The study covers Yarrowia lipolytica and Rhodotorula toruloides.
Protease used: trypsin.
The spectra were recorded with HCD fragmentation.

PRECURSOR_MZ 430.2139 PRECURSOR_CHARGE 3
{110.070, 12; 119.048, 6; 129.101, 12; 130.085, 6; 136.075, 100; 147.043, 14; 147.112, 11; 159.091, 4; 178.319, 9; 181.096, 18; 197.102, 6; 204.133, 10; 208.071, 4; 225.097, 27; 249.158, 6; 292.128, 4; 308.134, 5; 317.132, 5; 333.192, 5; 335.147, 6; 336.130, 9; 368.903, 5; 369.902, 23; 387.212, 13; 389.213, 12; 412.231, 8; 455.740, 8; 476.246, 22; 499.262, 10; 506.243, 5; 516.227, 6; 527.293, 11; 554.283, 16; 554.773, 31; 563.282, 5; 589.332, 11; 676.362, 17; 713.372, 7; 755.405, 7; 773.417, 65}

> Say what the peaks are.
110.070,imm H
129.101,y1-H2O
130.085,y1-NH3
136.075,imm Y
147.112,y1
197.102,internal SH-CO
204.133,y2
225.097,internal SH
292.128,b2
387.212,y9^2
389.213,y5
455.740,y10^2
476.246,y6
499.262,y11^2
516.227,b4
554.283,y12-H2O^2
554.773,y12-NH3^2
563.282,y12^2
589.332,y7
676.362,y8
755.405,y9-H2O
773.417,y9

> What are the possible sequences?
1) YQSHPSLSGGAGK - 0.99